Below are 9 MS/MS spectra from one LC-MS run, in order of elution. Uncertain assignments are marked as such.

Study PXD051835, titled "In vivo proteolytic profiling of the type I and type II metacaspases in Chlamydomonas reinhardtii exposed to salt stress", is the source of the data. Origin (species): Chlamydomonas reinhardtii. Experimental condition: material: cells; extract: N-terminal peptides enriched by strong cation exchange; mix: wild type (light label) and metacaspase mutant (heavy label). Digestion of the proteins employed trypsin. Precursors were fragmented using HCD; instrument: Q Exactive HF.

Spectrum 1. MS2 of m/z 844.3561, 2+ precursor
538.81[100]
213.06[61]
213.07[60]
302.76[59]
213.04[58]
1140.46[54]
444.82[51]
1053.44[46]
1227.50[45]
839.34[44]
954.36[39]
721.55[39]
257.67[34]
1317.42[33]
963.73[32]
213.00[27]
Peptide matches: {"EASATSSVDGGDSSSSSR at M+1": 0.90}
Formula: C62H103N21O34
Calculated mass: 1685.6976 Da
Backbone bonds with an ion: 5 of 17
Precursor neutral mass: 1686.698 Da (M+1 peak)
Interpreted peaks:
839.34	y(9)
954.36	y(10)
1053.44	y(11)
1140.46	y(12)
1227.50	y(13)

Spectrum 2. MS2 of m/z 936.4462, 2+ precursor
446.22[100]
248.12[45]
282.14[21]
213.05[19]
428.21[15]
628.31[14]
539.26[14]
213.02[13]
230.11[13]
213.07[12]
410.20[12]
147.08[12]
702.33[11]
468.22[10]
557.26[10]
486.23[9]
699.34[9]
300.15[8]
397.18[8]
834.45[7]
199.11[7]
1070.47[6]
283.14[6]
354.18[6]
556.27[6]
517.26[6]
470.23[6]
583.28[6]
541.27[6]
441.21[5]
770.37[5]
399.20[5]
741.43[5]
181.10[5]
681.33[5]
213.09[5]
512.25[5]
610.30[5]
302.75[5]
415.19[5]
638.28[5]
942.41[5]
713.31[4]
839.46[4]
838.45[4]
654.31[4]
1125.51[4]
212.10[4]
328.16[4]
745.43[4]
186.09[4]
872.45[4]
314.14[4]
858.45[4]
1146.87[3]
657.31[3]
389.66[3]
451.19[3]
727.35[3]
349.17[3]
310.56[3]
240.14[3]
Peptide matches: {"AASAGGAAAAAGDAGVGAGAPTTQ at M+1": 0.99}
Formula: C75H123N25O31
Calculated mass: 1869.8817 Da
Backbone bonds with an ion: 15 of 23
Precursor neutral mass: 1870.878 Da (M+1 peak)
Interpreted peaks:
147.08	y(1)
181.10	int PT-H2O
186.09	int AGG
199.11	int PT
212.10	b(3)-H2O
230.11	b(3)
248.12	y(2)
282.14	int PTT-H2O
283.14	b(4)-H2O
300.15	int PTT
349.17	y(3)
397.18	b(6)-H2O
415.19	b(6)
428.21	y(4)-H2O
446.22	y(4)
468.22	b(7)-H2O
486.23	b(7)
517.26	y(5)
539.26	b(8)-H2O
556.27	y(6)-H2O
557.26	b(8)
610.30	b(9)-H2O
628.31	b(9)
681.33	b(10)-H2O
699.34	b(10)
702.33	y(8)
770.37	b(11)
858.45	y(10)
1070.47	b(15)

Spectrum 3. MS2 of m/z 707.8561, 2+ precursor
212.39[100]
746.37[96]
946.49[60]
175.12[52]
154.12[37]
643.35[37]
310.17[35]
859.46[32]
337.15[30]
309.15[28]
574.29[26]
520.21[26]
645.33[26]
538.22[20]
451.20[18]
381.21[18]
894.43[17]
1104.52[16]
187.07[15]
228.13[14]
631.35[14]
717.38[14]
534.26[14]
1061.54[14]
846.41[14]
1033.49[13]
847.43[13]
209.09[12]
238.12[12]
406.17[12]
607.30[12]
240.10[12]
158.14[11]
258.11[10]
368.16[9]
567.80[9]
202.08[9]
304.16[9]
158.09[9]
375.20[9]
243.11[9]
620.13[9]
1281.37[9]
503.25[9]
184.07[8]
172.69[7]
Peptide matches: {"QPGANSITAAQAER at M+1": 0.90}
Formula: C57H96N20O22
Calculated mass: 1412.7008 Da
Backbone bonds with an ion: 9 of 13
Precursor neutral mass: 1413.698 Da (M+1 peak)
Interpreted peaks:
158.09	y(1)-NH3
175.12	y(1)
184.07	int NS-H2O
202.08	int NS
209.09	b(2)-NH3
243.11	int GAN
304.16	y(2)
337.15	b(4)-NH3
375.20	y(3)
451.20	b(5)-NH3
503.25	y(4)
538.22	b(6)-NH3
574.29	y(5)
645.33	y(6)
746.37	y(7)
859.46	y(8)
894.43	b(10)-NH3
946.49	y(9)

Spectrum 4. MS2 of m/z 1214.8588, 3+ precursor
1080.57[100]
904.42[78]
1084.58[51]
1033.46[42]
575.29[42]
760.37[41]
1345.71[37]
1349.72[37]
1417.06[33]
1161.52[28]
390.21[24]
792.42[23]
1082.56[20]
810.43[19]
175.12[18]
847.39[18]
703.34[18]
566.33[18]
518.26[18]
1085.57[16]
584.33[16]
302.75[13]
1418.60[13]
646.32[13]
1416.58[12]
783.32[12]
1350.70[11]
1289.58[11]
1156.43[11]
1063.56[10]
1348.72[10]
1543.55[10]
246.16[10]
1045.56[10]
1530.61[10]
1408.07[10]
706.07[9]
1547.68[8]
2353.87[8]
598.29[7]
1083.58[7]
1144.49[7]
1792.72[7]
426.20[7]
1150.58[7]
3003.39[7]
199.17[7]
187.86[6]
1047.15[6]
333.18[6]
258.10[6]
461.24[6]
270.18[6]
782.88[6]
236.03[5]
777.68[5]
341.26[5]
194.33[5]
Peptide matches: {"LVGVGGTPEPGVGDQGGDEEDEEEQQEGSGGAGGAGSAR at M+1": 0.85, "LVGVGGTPEPGVGDQ[Deamidated]GGDEEDEEEQQEGSGGAGGAGSAR": 0.15}
The 1 Da shift has two readings: isotope or deamidation.
Formula: C144H225N45O66
Calculated mass: 3640.5633 Da
Backbone bonds with an ion: 21 of 38
Precursor neutral mass: 3641.555 Da (M+1 peak)
Interpreted peaks (first sequence):
175.12	y(1)
246.16	y(2)
258.10	int EQ
270.18	b(3)
333.18	y(3)
390.21	y(4)
426.20	int PGVGD
461.24	y(5)
518.26	y(6)
566.33	b(7)-H2O
575.29	y(7)
584.33	b(7)
646.32	y(8)
703.34	y(9)
760.37	y(10)
792.42	b(9)-H2O
810.43	b(9)
847.39	y(11)
904.42	y(12)
1033.46	y(13)
1045.56	b(12)-H2O
1063.56	b(12)
1144.49	y(14)-NH3
1161.52	y(14)
1289.58	y(15)
1408.07	y(30)-NH3^2+
1416.58	y(30)^2+
1418.60	y(16)
1530.61	y(17)-NH3
1547.68	y(17)

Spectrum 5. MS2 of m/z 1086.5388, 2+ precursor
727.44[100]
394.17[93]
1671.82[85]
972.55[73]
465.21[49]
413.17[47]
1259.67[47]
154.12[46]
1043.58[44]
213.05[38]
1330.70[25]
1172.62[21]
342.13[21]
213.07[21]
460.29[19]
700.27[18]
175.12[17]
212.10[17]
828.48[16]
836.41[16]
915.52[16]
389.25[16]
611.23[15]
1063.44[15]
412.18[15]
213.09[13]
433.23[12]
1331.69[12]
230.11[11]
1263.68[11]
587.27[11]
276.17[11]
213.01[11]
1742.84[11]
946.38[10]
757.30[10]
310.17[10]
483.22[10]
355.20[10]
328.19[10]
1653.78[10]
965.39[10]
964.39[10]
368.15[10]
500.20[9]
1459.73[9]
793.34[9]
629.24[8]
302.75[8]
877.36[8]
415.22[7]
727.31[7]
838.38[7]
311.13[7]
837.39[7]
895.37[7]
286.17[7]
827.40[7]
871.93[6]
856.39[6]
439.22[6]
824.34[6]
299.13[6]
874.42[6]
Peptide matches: {"QAAGTAPDEASEAGSTPGLALTR at M+1": 0.80, "Q[Deamidated]AAGTAPDEASEAGSTPGLALTR": 0.20}
The 1 Da shift has two readings: isotope or deamidation.
Precursor neutral mass: 2171.063 Da (M+1 peak)
Interpreted peaks (first sequence):
175.12	y(1)
212.10	int AGT-H2O
213.09	int PD
230.11	int AGT
276.17	y(2)
286.17	int ALT
311.13	b(4)-NH3
342.13	int PDE
389.25	y(3)
412.18	b(5)-NH3
413.17	int APDE
460.29	y(4)
483.22	b(6)-NH3
629.24	int PDEASE
727.44	y(7)
824.34	b(9)-NH3
827.40	y(17)-H2O^2+
828.48	y(8)
836.41	y(17)^2+
871.93	y(18)^2+
895.37	b(10)-NH3
915.52	y(9)
972.55	y(10)
1043.58	y(11)
1172.62	y(12)
1259.67	y(13)
1330.70	y(14)
1459.73	y(15)
1653.78	y(17)-H2O
1671.82	y(17)
1742.84	y(18)

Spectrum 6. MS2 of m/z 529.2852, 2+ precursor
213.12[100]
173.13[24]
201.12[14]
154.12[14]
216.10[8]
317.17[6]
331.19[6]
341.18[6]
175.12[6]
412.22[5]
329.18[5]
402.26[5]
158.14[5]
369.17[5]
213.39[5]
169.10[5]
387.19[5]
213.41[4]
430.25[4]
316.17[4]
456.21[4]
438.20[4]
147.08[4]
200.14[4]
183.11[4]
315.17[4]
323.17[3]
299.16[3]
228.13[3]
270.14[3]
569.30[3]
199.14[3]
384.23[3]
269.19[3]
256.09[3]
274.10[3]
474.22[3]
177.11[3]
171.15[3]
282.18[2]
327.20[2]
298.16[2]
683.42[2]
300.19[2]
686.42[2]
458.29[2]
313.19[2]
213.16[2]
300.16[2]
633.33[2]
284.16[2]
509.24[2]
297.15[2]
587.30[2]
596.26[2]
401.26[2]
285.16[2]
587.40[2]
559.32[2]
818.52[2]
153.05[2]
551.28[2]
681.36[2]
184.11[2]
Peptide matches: {"SLADSIVSAPP at M+1": 0.99}
Formula: C46H77N11O17
Calculated mass: 1055.5499 Da
Backbone bonds with an ion: 6 of 10
Precursor neutral mass: 1056.556 Da (M+1 peak)
Interpreted peaks:
169.10	int AP
173.13	a(2)
183.11	b(2)-H2O
201.12	b(2)
213.12	y(2)
213.16	int IV
256.09	int ADS-H2O
274.10	int ADS
282.18	int SIV-H2O
284.16	y(3)
300.16	int LAD
300.19	int SIV
369.17	b(4)-H2O
387.19	b(4)
456.21	b(5)-H2O
474.22	b(5)
569.30	b(6)-H2O
587.30	b(6)

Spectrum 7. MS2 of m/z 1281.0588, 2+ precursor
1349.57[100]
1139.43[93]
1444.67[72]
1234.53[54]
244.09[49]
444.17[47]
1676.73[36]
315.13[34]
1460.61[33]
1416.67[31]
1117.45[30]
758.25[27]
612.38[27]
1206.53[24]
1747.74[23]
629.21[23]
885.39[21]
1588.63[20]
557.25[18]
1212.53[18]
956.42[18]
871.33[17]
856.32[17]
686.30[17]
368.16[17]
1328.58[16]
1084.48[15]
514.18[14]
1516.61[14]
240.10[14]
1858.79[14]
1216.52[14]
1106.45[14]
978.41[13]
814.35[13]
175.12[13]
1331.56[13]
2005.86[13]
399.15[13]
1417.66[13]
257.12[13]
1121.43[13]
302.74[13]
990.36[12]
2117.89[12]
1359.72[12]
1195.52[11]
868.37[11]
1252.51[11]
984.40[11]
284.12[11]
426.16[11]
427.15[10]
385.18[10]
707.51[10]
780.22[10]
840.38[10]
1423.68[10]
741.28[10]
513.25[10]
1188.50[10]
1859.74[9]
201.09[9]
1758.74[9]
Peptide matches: {"NEAELEQAAQQPLPADDDDELLD plus a sodium ion in place of a proton (+21.982 Da), site not determined": 0.90}
Precursor neutral mass: 2560.103 Da
Interpreted peaks:
201.09	int EA
244.09	b(2)
257.12	int QQ
284.12	int PAD
315.13	b(3)
399.15	int PADD
426.16	b(4)-H2O
427.15	b(4)-NH3
444.17	b(4)
514.18	int PADDD
557.25	b(5)
686.30	b(6)
741.28	y(6)
814.35	b(7)
856.32	y(7)
868.37	b(8)-NH3
885.39	b(8)
956.42	b(9)
1084.48	b(10)
1121.43	y(10)-H2O
1139.43	y(10)
1195.52	b(11)-NH3
1212.53	b(11)
1252.51	y(11)
1331.56	y(12)-H2O
1349.57	y(12)
1460.61	y(13)-NH3
1588.63	y(14)-NH3
1676.73	y(15)
1747.74	y(16)
1858.79	y(17)-NH3

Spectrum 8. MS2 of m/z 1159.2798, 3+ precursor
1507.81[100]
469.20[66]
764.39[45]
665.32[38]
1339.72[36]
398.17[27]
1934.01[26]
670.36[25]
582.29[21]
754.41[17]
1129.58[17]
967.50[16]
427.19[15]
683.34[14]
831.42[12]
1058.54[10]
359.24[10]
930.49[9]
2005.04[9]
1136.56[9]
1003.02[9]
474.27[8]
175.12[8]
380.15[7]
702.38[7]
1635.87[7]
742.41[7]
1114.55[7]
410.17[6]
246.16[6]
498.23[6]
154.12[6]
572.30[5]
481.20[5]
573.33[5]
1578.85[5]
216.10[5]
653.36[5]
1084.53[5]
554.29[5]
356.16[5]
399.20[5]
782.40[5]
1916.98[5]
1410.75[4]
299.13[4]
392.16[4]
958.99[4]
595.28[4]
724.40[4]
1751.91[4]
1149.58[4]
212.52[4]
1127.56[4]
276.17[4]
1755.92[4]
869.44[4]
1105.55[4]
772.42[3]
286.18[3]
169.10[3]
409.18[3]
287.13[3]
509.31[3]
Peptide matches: {"AQASQ[Deamidated]ALTVSQSKAVAPSNGAPAPLAQVEEVDIAR": 0.30, "AQ[Deamidated]ASQALTVSQSKAVAPSNGAPAPLAQVEEVDIAR": 0.30, "AQASQALTVSQSKAVAPSNGAPAPLAQVEEVDIAR at M+1": 0.30}
The 1 Da shift has two readings: isotope or deamidation.
Precursor neutral mass: 3474.818 Da
Interpreted peaks (first sequence):
169.10	int AP
175.12	y(1)
216.10	int SQ
246.16	y(2)
286.18	int ALT
287.13	int QAS
299.13	int PSN
356.16	int PSNG
359.24	y(3)
427.19	int PSNGA
469.20	b(5)-H2O
474.27	y(4)
509.31	int PLAQV
573.33	y(5)
670.36	y(12)^2+
702.38	y(6)
754.41	y(14)^2+
831.42	y(7)
930.49	y(8)
958.99	y(19)-NH3^2+
967.50	y(19)^2+
1003.02	y(20)^2+
1058.54	y(9)
1129.58	y(10)
1339.72	y(12)
1410.75	y(13)
1507.81	y(14)
1578.85	y(15)
1635.87	y(16)
1916.98	y(19)-NH3
1934.01	y(19)
2005.04	y(20)

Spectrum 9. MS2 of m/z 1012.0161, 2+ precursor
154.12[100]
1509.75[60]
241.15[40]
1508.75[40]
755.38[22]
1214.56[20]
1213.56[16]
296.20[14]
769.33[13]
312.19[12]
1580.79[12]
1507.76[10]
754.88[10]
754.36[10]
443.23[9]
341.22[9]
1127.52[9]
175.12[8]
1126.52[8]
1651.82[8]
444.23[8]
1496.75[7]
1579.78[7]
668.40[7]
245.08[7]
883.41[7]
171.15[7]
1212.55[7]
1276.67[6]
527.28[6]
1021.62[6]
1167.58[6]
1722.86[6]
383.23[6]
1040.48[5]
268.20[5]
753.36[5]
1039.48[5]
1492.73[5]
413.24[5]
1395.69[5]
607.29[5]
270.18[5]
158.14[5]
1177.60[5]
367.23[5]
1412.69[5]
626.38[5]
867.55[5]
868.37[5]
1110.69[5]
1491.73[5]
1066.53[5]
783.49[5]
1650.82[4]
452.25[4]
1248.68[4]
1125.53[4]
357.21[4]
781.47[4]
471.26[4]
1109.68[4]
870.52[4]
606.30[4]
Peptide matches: {"TAAKAAAPKSSGVEFYGPN[Deamidated]R": 0.80, "TAAKAAPAKSSGVEFYGPN[Deamidated]R": 0.10}
These differ by one swap of neighbours.
Precursor neutral mass: 2022.018 Da
Interpreted peaks (first sequence):
175.12	y(1)
444.23	y(4)
607.29	y(5)
754.36	y(6)
755.38	y(14)^2+
883.41	y(7)
1039.48	y(9)
1040.48	y(9) M+1
1126.52	y(10)
1127.52	y(10) M+1
1213.56	y(11)
1214.56	y(11) M+1
1491.73	y(14)-H2O
1492.73	y(14)-NH3
1509.75	y(14)
1579.78	b(16)
1580.79	y(15)
1651.82	y(16)